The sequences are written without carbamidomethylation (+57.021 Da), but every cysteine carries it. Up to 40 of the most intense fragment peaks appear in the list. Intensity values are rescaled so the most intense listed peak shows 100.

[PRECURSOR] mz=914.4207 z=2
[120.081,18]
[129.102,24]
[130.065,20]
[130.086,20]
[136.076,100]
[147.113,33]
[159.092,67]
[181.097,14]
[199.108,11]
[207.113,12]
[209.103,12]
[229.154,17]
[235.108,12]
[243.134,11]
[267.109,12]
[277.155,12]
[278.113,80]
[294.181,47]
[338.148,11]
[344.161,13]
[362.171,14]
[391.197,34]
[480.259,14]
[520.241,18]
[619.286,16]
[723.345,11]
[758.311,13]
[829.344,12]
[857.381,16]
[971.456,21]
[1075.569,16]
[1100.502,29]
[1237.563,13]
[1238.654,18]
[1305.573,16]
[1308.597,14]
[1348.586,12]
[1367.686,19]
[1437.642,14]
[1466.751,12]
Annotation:
  120.081 F immonium
  129.102 y1-18
  130.086 y1-17
  136.076 Y immonium
  147.113 y1
  159.092 W immonium
  209.103 AH internal
  243.134 LE internal
  267.109 HE internal
  277.155 y2-17
  278.113 b2
  294.181 y2
  338.148 EAH internal
  391.197 b3
  480.259 y3
  520.241 b4
  619.286 y9^2+
  723.345 y5
  857.381 b7
  971.456 y7
  1100.502 y8
  1237.563 y9
  1308.597 y10
  1348.586 b11
  1437.642 y11
Likeliest peptide: (+43.01)-AYLEAHETFNEWFK (prob. 99%)
Mods: carbamylation on the N-terminus
Theoretical neutral mass: 1826.8264 Da
Mass error: +0.2 ppm
Bond coverage: 10 of 13
From protein: Nuclear pore complex protein Nup107 (NUP107, P57740)
Protein positions: 752-765
Species: Homo sapiens
Order not shown by the fragments: A1-Y2, T8-F9, N10-E11

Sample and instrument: The material is from Homo sapiens. Recorded for this sample: clinical group: histologically normal; time: adult; material: monocytes; extract: basic reversed-phase peptide fractionation; method: basic reversed-phase fractionation, LTQ Orbitrap Elite; fraction: 23. Enzymatic digestion was performed using trypsin. Fragment ions were generated by HCD.